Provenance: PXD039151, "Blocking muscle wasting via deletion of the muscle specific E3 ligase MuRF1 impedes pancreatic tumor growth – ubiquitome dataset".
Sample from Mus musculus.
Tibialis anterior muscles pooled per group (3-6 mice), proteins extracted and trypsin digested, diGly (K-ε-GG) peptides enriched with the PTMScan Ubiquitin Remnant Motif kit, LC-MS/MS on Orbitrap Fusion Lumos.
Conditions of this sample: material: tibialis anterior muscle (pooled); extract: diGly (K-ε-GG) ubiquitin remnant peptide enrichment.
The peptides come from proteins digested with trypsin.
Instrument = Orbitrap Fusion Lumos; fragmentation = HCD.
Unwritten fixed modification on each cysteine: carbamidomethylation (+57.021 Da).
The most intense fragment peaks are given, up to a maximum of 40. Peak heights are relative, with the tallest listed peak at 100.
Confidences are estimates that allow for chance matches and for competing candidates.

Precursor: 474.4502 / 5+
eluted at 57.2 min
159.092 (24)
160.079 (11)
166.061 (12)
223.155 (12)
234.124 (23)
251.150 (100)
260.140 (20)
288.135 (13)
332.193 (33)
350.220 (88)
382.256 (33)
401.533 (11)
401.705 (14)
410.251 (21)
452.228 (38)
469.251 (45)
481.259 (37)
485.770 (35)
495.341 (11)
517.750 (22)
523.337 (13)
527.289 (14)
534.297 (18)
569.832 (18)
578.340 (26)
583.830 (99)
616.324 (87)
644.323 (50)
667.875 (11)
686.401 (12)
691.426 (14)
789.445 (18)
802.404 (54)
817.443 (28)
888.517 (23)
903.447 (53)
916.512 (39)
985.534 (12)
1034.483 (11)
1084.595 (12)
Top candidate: LHVMYIGRPVPAMTWFHGQK
Est. probability: 99%
Molecular formula: C111H166N30O24S2
Theoretical neutral mass: 2367.2133 Da
Precursor mass error: +0.6 ppm
Bond coverage: 13 of 19
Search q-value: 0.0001
Species: Mus musculus
Peak annotations: y3 (332.19) | y4 (469.25) | y5 (616.32) | y6 (802.40) | y6(2+) (401.71) | y7 (903.45) | y7(2+) (452.23) | y8 (1034.48) | y8(2+) (517.75) | y10(3+) (401.53) | b2 (251.15) | b3 (350.22) | b4 (481.26) | b5 (644.32) | b8(2+) (485.77) | b9(2+) (534.30) | b10(2+) (583.83) | b12(2+) (667.88) | a2 (223.16) | internal-TW-CO (260.14) | internal-TW (288.14) | internal-GRPV (410.25) | imm(W) (159.09)